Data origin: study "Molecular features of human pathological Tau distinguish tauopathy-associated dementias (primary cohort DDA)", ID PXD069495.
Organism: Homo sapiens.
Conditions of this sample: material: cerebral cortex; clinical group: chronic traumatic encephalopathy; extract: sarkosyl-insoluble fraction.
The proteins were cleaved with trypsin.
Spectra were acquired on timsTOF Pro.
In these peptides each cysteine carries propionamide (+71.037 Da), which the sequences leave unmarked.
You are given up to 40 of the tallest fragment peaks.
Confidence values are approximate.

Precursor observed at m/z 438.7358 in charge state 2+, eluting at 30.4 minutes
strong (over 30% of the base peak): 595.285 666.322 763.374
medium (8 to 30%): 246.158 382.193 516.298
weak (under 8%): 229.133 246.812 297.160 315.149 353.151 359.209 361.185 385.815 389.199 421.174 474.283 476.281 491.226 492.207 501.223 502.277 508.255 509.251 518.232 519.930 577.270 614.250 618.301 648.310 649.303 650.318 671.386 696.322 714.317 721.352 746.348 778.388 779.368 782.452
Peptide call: LPASFDAR (prob. 99%)
PTMs: none | Calculated monoisotopic mass: 875.4501 Da | Precursor mass error: +7.9 ppm | Matched intensity: 78% | Backbone bonds with an ion: 6 of 7 | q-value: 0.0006 | Observed mass: 875.457 Da | Order not fixed by the main ion series: A7-R8
Annotation:
ion	m/z
y2-NH3	229.133
y2	246.158
y3	361.185
y7(2+)	382.193
internal ASFD	421.174
y4-NH3	491.226
y4	508.255
y5-H2O	577.270
y5	595.285
y6-H2O	648.310
y6-NH3	649.303
y6	666.322
y7-NH3	746.348
y7	763.374